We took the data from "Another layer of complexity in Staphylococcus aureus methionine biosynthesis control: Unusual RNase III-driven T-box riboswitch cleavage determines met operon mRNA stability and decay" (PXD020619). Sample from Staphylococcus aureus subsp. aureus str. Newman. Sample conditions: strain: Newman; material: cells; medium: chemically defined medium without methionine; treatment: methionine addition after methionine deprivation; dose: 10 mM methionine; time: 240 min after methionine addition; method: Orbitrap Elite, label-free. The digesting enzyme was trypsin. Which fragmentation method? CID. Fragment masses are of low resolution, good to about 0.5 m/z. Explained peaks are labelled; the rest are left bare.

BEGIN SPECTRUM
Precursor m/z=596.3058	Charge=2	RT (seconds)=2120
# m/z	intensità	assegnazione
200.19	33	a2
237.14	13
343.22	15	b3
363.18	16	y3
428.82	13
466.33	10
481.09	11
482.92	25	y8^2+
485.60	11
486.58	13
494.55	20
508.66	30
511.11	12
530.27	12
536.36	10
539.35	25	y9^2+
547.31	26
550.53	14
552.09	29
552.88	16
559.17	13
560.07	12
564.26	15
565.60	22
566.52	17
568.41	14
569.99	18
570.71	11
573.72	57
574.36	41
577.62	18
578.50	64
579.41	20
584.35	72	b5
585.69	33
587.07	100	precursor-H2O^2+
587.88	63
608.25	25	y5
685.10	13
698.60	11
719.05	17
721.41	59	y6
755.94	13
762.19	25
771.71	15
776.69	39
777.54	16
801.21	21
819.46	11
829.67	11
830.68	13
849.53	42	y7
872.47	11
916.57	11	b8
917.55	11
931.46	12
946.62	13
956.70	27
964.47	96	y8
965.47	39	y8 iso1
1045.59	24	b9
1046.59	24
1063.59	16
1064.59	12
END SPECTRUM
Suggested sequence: (cam)-GLDKLNMSEK
Confidence in the match: fair, 80%
Could also be: none of these (speculative, 20%)